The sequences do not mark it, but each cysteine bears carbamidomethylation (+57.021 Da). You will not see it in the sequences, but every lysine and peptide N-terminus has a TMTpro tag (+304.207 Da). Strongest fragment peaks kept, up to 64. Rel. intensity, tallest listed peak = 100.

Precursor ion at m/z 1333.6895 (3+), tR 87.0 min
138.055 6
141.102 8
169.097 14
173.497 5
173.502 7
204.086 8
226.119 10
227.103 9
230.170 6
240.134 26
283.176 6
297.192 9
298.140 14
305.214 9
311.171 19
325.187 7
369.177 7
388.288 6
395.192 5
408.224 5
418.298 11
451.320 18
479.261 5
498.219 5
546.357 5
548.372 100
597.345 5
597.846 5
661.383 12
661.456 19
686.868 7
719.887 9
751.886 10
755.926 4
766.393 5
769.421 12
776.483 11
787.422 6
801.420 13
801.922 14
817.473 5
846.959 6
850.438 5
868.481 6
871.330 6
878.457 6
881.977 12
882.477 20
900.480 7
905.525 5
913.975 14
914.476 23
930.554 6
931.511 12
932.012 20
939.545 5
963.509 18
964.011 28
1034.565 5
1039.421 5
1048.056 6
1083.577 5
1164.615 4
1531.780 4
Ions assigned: 451.320 -> y1 | 548.372 -> y2 | 661.456 -> y3 | 776.483 -> y4 | 905.525 -> y5 | 1034.565 -> y6 | 1531.780 -> y11 | 766.393 -> y11^2 | 850.438 -> y13^2 | 418.298 -> b1 | 546.357 -> b2 | 661.383 -> b3 | 817.473 -> b5 | 930.554 -> b6 | 226.119 -> internal-PGA | 240.134 -> internal-PAA | 298.140 -> internal-APE | 311.171 -> internal-PAAA | 325.187 -> internal-VPGA | 369.177 -> internal-APEA | 395.192 -> internal-PAPE | 408.224 -> internal-PAAAP | 479.261 -> internal-PAAAPA | 498.219 -> internal-PEAAE | 305.214 -> whole tag
Best candidate: IQDVGLM(+15.99)PM(+15.99)GGMVPGAVPAAAPAPEAAEEEDLPK
Posterior probability: 0.35
Close rivals: IQDVGLM(+15.99)PMGGM(+15.99)VPGAVPAAAPAPEAAEEEDLPK [0.30]; IQDVGLMPM(+15.99)GGM(+15.99)VPGAVPAAAPAPEAAEEEDLPK [0.25]
These differ only in where the modification sits.
Source protein: Large ribosomal subunit protein bL12m (Mrpl12, D3ZXF9) | Position in protein: 168-201 | Organism: Rattus norvegicus | Precursor neutral mass: 3998.047 Da

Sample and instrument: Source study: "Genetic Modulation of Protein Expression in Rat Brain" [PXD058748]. In terms of species, the sample is from Rattus norvegicus. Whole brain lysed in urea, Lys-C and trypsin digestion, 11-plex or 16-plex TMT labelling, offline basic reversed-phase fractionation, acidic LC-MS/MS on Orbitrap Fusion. Sample details: material: whole brain. Protease: trypsin. The spectra come from Orbitrap Fusion, and fragmentation was by HCD.